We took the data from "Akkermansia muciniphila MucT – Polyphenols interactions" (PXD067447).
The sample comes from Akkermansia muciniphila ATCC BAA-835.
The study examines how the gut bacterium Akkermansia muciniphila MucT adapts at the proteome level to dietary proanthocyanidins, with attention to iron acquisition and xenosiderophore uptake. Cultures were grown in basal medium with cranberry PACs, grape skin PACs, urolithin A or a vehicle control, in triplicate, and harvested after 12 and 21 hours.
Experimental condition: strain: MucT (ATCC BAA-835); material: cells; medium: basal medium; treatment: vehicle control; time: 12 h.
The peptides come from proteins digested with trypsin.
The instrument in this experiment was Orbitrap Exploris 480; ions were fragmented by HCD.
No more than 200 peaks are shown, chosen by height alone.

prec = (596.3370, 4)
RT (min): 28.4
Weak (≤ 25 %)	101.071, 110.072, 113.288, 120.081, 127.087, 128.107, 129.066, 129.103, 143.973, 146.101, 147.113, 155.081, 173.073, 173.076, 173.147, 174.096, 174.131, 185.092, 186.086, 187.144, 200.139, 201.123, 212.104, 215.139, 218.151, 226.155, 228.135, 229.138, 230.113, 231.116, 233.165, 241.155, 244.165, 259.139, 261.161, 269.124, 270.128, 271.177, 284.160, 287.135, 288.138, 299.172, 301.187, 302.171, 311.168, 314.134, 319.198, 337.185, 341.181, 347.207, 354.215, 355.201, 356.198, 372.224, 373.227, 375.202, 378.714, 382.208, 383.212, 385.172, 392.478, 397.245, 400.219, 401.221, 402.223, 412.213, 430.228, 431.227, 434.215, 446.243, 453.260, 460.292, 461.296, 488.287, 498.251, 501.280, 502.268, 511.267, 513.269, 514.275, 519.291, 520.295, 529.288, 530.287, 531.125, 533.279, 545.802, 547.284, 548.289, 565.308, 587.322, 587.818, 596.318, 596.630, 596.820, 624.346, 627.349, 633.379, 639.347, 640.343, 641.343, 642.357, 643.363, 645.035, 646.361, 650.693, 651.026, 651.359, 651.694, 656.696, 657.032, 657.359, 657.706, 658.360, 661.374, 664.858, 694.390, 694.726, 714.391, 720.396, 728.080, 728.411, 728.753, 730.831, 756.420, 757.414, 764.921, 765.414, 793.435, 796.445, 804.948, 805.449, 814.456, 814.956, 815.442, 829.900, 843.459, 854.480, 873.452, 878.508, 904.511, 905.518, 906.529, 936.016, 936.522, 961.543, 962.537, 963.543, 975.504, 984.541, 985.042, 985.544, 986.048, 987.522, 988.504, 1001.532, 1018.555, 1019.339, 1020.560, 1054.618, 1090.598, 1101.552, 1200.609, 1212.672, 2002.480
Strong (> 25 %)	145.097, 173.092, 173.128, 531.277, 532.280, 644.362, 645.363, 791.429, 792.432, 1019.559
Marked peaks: 101.071: immonium Q | 129.103: y1-H2O+ | 147.113: y1+ | 173.128: a2+ | 174.131: a2+ M+1 | 201.123: b2+ | 226.155: y2-H2O+ | 244.165: y2+ | 284.160: b3-H2O+ | 301.187: y3+ | 302.171: b3+ | 378.714: y7++ | 397.245: b4-H2O+ | 412.213: y4-H2O+ | 430.228: y4+ | 519.291: b10-NH3++ | 624.346: y18+++ | 639.347: y6-H2O+ | 656.696: y19+++ | 657.032: y19+++ M+1 | 664.858: y13++ | 694.390: y20+++ | 694.726: y20+++ M+1 | 714.391: y14++ | 728.080: y21+++ | 728.411: y21+++ M+1 | 756.420: y7+ | 764.921: y15++ | 804.948: b16-H2O++ | 805.449: b16-H2O++ M+1 | 814.456: y16++ | 814.956: y16++ M+1 | 843.459: y8+ | 854.480: b17-H2O++ | 878.508: y17++ | 936.016: y18++ | 936.522: y18++ M+1 | 984.541: y19++ | 985.042: y19++ M+1 | 985.544: y19++ M+2 | 986.048: y19++ M+3 | 987.522: y10+ | 1054.618: b10+ | 1101.552: y11+ | 1200.609: y12+
Top hit: SITLPDKVTVKVNGSSVQVEGPK - 99%
Formula: C104H180N28O35; Monoisotopic mass: 2381.3166 Da; Error: +1.0 ppm; Share of listed intensity explained: 18%; Bond coverage: 18 of 22; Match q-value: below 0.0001; Species: Akkermansia muciniphila; Measured neutral mass: 2381.319 Da; Order taken from the database: S1-I2, G14-S15, V17-V19
Apparently also in the isolation window: TAGGLFLPDTAK/2 at m/z 595.83, with 173.092: b2+ | 218.151: y2+ | 230.113: b3+ | 287.135: b4+ | 319.198: y3+ | 400.219: b5+ | 531.277: y5+ | 547.284: b6+ | 644.362: y6+ | 791.429: y7+ | 904.511: y8+ | 1018.555: y10+